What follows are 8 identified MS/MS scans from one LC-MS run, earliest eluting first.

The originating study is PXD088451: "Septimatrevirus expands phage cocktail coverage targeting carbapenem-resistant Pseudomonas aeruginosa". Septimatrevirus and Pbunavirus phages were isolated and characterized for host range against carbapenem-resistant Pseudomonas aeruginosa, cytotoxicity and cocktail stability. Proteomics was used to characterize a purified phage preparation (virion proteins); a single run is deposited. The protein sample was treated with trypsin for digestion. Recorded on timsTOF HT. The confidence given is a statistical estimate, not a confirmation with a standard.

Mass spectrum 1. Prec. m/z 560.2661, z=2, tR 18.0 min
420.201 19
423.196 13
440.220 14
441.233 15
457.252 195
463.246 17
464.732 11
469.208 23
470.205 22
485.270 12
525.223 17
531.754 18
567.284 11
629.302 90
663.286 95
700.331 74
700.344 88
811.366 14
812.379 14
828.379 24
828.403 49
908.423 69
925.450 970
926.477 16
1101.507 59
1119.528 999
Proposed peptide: GHPQAGDPNAR - 0.99
Bond coverage: 6 of 10; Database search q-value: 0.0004
Peaks accounted for:
b4+: 420.201
y4-NH3+: 440.220
y4+: 457.252
internal PQAGD: 469.208
y10++: 531.754
y6+: 629.302
b7+: 663.286
y7+: 700.331
y8-NH3+: 811.366
y8+: 828.403
y9-NH3+: 908.423
y9+: 925.450
precursor+: 1119.528

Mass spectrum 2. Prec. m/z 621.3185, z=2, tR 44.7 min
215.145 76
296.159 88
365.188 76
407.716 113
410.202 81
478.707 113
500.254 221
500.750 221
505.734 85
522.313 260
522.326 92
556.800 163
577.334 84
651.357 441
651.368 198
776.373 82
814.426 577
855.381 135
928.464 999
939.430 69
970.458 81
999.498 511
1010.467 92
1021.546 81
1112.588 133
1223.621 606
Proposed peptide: ELANYEHLPR - 0.99
Bond coverage: 7 of 9; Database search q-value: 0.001
Peaks accounted for:
b3-H2O+: 296.159
y6++: 407.716
b4-H2O+: 410.202
y8++: 500.254
y4+: 522.313
y9++: 556.800
y5+: 651.357
y6+: 814.426
y7+: 928.464
b8+: 970.458
y8+: 999.498
y9+: 1112.588

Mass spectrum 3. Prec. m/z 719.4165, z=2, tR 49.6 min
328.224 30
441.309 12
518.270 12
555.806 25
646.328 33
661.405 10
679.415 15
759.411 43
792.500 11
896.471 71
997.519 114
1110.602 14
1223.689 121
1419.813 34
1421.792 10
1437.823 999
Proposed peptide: TILITHLQQTNR - 0.99
Bond coverage: 7 of 11; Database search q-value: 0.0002
Peaks accounted for:
b3+: 328.224
b4+: 441.309
y4+: 518.270
y9++: 555.806
y5+: 646.328
b6-H2O+: 661.405
b6+: 679.415
y6+: 759.411
b7+: 792.500
y7+: 896.471
y8+: 997.519
y9+: 1110.602
y10+: 1223.689
precursor+: 1437.823

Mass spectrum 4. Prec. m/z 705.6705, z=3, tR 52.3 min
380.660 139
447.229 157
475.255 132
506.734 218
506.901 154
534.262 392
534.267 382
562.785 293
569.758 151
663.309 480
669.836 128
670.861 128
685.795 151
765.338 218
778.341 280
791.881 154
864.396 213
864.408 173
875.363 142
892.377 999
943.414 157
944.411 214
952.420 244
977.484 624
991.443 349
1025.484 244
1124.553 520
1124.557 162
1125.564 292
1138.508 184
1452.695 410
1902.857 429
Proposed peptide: VIPHQC[Carbamidomethyl]ELFVNDESGTNR - 0.99
Bond coverage: 9 of 17; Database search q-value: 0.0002
Peaks accounted for:
y7-H2O++: 380.660
y4+: 447.229
y5+: 534.262
b9++: 562.785
y10++: 569.758
y6+: 663.309
internal PHQC[Carbamidomethyl]EL: 765.338
y7+: 778.341
b7+: 864.408
y8-NH3+: 875.363
y8+: 892.377
y16-NH3++: 943.414
b8+: 977.484
y9+: 991.443
b9+: 1124.557
y10+: 1138.508
b12+: 1452.695
y16+: 1902.857

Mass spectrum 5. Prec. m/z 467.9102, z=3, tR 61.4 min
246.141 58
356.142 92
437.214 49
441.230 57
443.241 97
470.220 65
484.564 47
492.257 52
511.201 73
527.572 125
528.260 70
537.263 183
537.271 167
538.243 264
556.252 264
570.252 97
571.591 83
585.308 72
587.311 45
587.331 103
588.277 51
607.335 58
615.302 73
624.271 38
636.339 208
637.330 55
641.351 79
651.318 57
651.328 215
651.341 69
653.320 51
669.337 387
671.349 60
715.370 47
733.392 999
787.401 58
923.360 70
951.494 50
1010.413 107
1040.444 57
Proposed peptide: M[Oxidation]AHLSLPVDQFK - 0.90
Bond coverage: 5 of 11; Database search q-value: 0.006
Peaks accounted for:
b3+: 356.142
b5-CH4SO+: 492.257
a5+: 528.260
y4+: 537.263
b5-H2O+: 538.243
b5+: 556.252
y5+: 636.339
b6-H2O+: 651.328
b6+: 669.337
y6-H2O+: 715.370
y6+: 733.392

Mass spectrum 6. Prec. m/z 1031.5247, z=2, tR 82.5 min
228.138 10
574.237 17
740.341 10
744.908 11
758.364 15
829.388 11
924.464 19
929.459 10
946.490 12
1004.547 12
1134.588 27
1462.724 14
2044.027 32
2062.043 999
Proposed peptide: LTDDEIAAVMGHEIAHALR - 0.90
Bond coverage: 5 of 18; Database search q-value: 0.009
Peaks accounted for:
b5+: 574.237
b7-H2O+: 740.341
y14++: 744.908
b7+: 758.364
b8+: 829.388
y17++: 924.464
y10+: 1134.588
precursor+: 2062.043

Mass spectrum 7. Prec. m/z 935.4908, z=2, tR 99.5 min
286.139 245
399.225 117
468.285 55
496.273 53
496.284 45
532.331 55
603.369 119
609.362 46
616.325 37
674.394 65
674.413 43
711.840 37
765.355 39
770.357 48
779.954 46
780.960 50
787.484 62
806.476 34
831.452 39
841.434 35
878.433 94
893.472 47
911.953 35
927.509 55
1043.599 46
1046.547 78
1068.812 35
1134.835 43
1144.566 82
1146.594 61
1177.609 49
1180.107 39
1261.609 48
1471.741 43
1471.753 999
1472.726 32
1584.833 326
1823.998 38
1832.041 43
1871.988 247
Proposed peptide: GVELPLDDDELAAMLIR - 0.99
Bond coverage: 9 of 16; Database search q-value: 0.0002
Peaks accounted for:
b3+: 286.139
b4+: 399.225
a5+: 468.285
b5+: 496.273
y4+: 532.331
y5+: 603.369
b6+: 609.362
y6+: 674.394
y7+: 787.484
y10+: 1146.594
y11+: 1261.609
y13+: 1471.741
y14+: 1584.833

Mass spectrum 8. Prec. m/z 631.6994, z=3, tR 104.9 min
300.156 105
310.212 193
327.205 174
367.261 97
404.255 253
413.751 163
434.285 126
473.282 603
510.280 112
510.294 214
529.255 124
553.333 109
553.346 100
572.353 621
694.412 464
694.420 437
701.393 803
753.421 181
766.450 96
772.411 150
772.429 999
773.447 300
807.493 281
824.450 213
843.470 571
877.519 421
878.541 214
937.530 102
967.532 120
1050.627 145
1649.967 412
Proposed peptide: SGVPLVEALAIAAEVIANR - 0.98
Bond coverage: 9 of 18; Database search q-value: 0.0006
Peaks accounted for:
internal VEA: 300.156
internal VPL: 310.212
internal AIAA: 327.205
y4+: 473.282
internal PLVEA: 510.294
b6+: 553.333
y5+: 572.353
y6+: 701.393
b8+: 753.421
y7+: 772.429
y8+: 843.470
b10+: 937.530
b11+: 1050.627
y16+: 1649.967